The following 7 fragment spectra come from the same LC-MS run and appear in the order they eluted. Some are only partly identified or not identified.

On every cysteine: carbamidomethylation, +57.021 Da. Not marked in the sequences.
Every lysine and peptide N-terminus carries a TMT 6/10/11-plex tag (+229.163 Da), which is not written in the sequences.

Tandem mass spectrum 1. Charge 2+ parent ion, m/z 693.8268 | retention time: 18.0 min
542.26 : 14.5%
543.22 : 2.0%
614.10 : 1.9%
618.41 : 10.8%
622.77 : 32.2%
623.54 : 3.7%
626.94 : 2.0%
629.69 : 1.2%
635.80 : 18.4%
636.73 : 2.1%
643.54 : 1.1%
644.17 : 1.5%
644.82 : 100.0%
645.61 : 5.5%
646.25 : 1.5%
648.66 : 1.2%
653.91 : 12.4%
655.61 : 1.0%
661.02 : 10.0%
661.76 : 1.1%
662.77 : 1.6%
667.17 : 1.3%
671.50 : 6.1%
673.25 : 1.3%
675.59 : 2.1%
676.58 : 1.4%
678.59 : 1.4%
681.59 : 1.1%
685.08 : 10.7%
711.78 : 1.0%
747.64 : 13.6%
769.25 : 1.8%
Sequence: QTT(+79.97)EPASSTR (confidence 35%); else QT(+79.97)TEPASSTR (confidence 20%)
Annotated peaks (first sequence): 542.26 = b3-H3PO4 | 543.22 = b3-H3PO4 13C | 618.41 = y6 | 644.82 = parent-H3PO4^2 | 671.50 = b4-H3PO4 | 685.08 = parent-H2O^2 | 747.64 = y7

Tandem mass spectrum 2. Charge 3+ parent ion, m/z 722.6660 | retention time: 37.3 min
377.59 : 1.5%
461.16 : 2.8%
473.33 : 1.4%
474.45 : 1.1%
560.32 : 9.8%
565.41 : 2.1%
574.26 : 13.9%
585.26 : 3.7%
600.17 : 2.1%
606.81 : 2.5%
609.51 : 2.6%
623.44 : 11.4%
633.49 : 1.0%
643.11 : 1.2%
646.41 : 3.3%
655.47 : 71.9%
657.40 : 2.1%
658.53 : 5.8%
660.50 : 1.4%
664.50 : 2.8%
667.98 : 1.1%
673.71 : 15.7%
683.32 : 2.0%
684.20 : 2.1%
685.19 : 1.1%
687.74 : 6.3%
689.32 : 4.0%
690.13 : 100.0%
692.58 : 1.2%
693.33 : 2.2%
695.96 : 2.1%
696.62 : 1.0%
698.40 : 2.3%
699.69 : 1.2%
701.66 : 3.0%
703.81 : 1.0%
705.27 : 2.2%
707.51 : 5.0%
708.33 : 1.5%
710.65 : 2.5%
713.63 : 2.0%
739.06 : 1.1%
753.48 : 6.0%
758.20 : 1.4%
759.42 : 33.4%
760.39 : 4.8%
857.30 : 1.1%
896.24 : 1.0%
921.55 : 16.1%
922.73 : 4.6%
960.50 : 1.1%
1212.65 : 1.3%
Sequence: GSNSDS(+79.97)PPGHPAPAPSPER (confidence 90%)
Calculated monoisotopic mass: 2164.9742 Da
Explained intensity: 78%
Protein match: Ankyrin repeat domain-containing protein 63 (Ankrd63, A2ARS0)
Stretches of unproven order: G1-N3, S4-S6, P8-H10, P11-A12, P13-A14, P15-R19
Annotated peaks: 461.16 = y9^2 | 560.32 = y16^3 | 574.26 = b10-H3PO4^2 | 585.26 = y5 | 606.81 = y12^2 | 623.44 = b10^2 | 646.41 = y13-H2O^2 | 655.47 = y13^2 | 658.53 = b12-H3PO4^2 | 690.13 = parent-H3PO4^3 | 698.40 = b12-H2O^2 | 753.48 = y7 | 759.42 = b6-H3PO4 | 760.39 = b6-H3PO4 13C | 921.55 = y9 | 922.73 = y9 13C | 1212.65 = y12

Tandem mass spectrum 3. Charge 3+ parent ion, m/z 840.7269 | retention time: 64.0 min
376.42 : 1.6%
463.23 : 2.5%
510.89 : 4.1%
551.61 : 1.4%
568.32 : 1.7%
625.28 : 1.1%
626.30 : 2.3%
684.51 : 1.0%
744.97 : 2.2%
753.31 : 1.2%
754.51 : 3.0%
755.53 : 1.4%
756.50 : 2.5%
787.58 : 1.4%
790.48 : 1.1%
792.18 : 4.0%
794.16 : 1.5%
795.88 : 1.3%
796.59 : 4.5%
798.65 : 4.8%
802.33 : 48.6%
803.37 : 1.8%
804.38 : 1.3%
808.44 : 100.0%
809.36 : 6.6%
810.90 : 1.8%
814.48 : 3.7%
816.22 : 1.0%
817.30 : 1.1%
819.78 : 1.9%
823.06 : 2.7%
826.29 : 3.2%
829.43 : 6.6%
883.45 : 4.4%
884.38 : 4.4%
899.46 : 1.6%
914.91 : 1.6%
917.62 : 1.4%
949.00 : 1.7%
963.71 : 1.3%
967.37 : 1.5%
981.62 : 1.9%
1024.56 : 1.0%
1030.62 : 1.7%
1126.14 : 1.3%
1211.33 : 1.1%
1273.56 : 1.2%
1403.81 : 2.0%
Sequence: QTTGS(+79.97)GSSQELDHEQYSK (confidence 30%); else QTTGSGS(+79.97)SQELDHEQYSK (confidence 20%); else QT(+79.97)TGSGSSQELDHEQYSK (confidence 20%); else QTT(+79.97)GSGSSQELDHEQYSK (confidence 15%)
Protein match: Regulating synaptic membrane exocytosis protein 1 (Rims1, Q99NE5)
Annotated peaks (first sequence): 463.23 = y2 | 510.89 = y6^2 | 626.30 = y3 | 754.51 = y4 | 755.53 = y4 13C | 808.44 = parent-H3PO4^3 | 883.45 = y5

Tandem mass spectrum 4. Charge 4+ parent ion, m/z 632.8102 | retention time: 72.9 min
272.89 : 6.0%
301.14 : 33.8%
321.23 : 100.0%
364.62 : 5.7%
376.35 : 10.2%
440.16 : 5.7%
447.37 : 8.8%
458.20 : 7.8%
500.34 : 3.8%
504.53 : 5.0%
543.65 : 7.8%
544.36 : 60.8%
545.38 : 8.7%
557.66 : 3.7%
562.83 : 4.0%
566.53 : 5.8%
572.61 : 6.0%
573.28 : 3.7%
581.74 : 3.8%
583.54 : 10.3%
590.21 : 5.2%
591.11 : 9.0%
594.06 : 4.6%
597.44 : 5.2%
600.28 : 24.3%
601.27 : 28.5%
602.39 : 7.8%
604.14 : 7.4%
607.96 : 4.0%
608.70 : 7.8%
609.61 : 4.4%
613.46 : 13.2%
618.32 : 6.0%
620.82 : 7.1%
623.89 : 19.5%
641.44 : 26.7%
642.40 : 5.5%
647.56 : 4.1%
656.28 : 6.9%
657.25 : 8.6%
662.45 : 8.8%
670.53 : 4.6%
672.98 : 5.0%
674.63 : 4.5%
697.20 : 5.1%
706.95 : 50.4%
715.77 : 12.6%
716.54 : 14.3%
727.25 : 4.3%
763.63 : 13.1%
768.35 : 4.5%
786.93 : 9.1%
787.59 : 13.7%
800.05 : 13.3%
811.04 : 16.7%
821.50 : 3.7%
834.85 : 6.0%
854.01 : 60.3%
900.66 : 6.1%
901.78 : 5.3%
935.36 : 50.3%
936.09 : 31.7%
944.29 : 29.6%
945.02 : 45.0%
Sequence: RSSQPS(+79.97)PT(+79.97)TVPASDSPPAK (confidence 25%); else RSS(+79.97)QPS(+79.97)PTTVPASDSPPAK (confidence 15%); else RSSQPS(+79.97)PTT(+79.97)VPASDSPPAK (confidence 15%); else RS(+79.97)SQPS(+79.97)PTTVPASDSPPAK (confidence 15%)
Annotated peaks (first sequence): 321.23 = y4^2 | 376.35 = y1 | 447.37 = y2 | 544.36 = y3 | 545.38 = y3 13C | 641.44 = y4 | 642.40 = y4 13C | 657.25 = b9-H2O^2 | 706.95 = b10-H2O^2 | 715.77 = b10^2 or b11-H3PO4^2 | 800.05 = b12^2 | 935.36 = b6-NH3 or b15-H2O^2 | 944.29 = b16-H3PO4^2 or b15^2

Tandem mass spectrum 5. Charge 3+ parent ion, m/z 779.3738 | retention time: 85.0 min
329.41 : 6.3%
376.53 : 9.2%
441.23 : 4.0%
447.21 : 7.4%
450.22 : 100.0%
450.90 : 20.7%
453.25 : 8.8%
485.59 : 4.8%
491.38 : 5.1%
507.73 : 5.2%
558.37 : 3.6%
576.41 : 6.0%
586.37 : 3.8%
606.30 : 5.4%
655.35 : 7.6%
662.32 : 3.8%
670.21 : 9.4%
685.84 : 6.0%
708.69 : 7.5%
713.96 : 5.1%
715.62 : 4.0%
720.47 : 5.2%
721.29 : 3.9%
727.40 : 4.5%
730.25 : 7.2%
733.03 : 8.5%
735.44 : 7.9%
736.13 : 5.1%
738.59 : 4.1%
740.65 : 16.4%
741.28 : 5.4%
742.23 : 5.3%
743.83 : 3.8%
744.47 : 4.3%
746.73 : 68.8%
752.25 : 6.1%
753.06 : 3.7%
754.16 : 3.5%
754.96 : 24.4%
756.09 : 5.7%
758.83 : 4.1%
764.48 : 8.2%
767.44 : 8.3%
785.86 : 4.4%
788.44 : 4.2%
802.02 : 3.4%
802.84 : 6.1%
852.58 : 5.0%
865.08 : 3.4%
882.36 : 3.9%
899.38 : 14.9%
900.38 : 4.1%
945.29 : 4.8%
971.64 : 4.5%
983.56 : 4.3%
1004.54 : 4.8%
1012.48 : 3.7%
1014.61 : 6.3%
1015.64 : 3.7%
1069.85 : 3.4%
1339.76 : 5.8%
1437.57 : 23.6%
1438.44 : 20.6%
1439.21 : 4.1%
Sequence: VPTQQS(+79.97)EDDQPPEEAK (confidence 55%); else VPT(+79.97)QQSEDDQPPEEAK (confidence 40%)
Protein match: 480-kDa ankyrinG (Ank3, W6PPR4)
Annotated peaks (first sequence): 329.41 = b1 | 376.53 = y1 | 447.21 = y2 | 450.22 = y6^2 | 558.37 = y3-H2O | 576.41 = y3 | 606.30 = b9-H3PO4^2 | 670.21 = b10-H3PO4^2 | 746.73 = parent-H3PO4^3 | 767.44 = b12-H3PO4^2 | 852.58 = b6-H3PO4 | 899.38 = y6 | 900.38 = y6 13C | 1004.54 = y15^2 | 1339.76 = b10-H3PO4 | 1437.57 = b10 | 1438.44 = b10 13C

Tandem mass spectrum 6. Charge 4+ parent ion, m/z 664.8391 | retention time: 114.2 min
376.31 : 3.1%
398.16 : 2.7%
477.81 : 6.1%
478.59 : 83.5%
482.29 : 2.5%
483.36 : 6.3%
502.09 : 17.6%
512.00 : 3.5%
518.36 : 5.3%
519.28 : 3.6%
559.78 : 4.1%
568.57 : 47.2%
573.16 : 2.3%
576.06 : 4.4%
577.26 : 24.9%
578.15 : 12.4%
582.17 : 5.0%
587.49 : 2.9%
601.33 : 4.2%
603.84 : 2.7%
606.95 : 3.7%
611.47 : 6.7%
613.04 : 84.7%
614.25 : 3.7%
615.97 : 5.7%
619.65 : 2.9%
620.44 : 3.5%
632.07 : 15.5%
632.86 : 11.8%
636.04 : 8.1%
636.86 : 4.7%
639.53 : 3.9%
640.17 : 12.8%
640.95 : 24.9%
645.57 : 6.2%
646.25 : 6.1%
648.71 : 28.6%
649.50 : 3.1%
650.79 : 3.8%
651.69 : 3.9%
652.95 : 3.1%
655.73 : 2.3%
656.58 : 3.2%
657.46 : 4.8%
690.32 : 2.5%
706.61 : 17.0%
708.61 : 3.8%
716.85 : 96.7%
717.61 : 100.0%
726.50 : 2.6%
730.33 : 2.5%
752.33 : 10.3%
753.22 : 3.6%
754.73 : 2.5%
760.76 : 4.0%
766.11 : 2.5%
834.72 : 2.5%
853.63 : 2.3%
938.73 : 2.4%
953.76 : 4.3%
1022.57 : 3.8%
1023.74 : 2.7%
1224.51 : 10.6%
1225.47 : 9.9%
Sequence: TVNTVES(+79.97)LAPGGADAPGPAEHK (confidence 45%); else TVNT(+79.97)VESLAPGGADAPGPAEHK (confidence 30%); else T(+79.97)VNTVESLAPGGADAPGPAEHK (confidence 20%)
Protein match: OTU domain-containing protein 7A (Otud7a, Q8R554)
Annotated peaks (first sequence): 376.31 = y1 | 478.59 = y13^3 | 502.09 = y14^3 | 577.26 = b8^2 | 613.04 = b9^2 | 640.17 = y11^2 | 640.95 = b11-H3PO4^2 | 645.57 = b4 | 716.85 = y13^2 | 726.50 = b5-H2O | 752.33 = y14^2 | 1022.57 = b7-H2O | 1224.51 = b9 | 1225.47 = b9 13C

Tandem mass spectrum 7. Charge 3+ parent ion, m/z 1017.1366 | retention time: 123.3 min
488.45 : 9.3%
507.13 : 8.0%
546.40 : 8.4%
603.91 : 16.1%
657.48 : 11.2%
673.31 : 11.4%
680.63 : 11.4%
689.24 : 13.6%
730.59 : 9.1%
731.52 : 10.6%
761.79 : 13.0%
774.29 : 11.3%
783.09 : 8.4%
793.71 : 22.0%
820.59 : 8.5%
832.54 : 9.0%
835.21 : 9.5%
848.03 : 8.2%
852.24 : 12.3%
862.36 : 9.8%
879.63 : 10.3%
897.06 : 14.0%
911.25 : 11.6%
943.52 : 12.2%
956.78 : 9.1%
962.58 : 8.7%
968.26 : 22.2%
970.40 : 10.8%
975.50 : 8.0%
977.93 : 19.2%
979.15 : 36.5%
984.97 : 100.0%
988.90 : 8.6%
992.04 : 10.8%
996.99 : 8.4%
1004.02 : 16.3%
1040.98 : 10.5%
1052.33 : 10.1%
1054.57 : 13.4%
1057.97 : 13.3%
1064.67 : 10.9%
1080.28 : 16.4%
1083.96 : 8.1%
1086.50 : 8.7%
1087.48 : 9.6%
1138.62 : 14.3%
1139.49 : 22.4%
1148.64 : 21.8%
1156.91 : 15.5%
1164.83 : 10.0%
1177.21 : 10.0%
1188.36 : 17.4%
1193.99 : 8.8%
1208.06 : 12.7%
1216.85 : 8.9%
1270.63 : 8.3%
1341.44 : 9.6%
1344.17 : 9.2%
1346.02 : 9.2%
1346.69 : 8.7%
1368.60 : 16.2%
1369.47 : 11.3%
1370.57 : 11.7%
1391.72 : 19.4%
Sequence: RSSDPALTGLSTSVSDNNFSS(+79.97)EEPSR (confidence 20%); else RSSDPALTGLSTSVSDNNFS(+79.97)SEEPSR (confidence 20%); else RSSDPALTGLS(+79.97)TSVSDNNFSSEEPSR (confidence 15%); else RSSDPALTGLSTS(+79.97)VSDNNFSSEEPSR (confidence 10%)
Annotated peaks (first sequence): 774.29 = y13^2 | 984.97 = parent-H3PO4^3 | 996.99 = y18^2 | 1148.64 = y10-H3PO4 | 1188.36 = y22^2 | 1346.02 = b23^2 or b24-H3PO4^2

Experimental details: Sample: Mus musculus. enzyme=trypsin. Spectra were recorded on Orbitrap Fusion using CID fragmentation. MS2 resolution: low (0.5 m/z tolerance).